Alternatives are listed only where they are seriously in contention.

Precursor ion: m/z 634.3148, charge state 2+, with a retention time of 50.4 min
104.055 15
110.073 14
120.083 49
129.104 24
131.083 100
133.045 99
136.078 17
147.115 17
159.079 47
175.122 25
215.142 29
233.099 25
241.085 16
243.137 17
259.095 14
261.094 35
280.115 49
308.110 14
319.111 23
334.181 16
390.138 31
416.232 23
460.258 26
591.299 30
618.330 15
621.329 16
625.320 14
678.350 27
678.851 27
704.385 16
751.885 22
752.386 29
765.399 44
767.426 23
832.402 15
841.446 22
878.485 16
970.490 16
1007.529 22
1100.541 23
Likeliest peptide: MEEIFQISDR
Conf.: confident, 99%
Also possible: none
Molecular formula: C54H86N14O19S | Theoretical neutral mass: 1266.5914 Da | Precursor error: +18.6 ppm | Share of listed intensity explained: 25% | Cleavages seen: 5 of 9 | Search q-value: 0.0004 | Residues whose order the peaks leave open: M1-E2, Q6-D9
Peaks accounted for:
104.055 15 Imm-M
110.073 14 unknown
120.083 49 Imm-F
129.104 24 unknown
131.083 100 unknown
133.045 99 unknown
136.078 17 unknown
147.115 17 unknown
159.079 47 unknown
175.122 25 y1
215.142 29 unknown
233.099 25 a2
241.085 16 unknown
243.137 17 unknown
259.095 14 unknown
261.094 35 b2
280.115 49 unknown
308.110 14 unknown
319.111 23 unknown
334.181 16 unknown
390.138 31 b3
416.232 23 unknown
460.258 26 unknown
591.299 30 unknown
618.330 15 y5
621.329 16 unknown
625.320 14 unknown
678.350 27 unknown
678.851 27 unknown
704.385 16 unknown
751.885 22 unknown
752.386 29 unknown
765.399 44 y6
767.426 23 unknown
832.402 15 unknown
841.446 22 unknown
878.485 16 y7
970.490 16 unknown
1007.529 22 y8
1100.541 23 unknown

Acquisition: For digestion, trypsin was used. Instrument used: Q Exactive HF-X. Fragmentation used: HCD.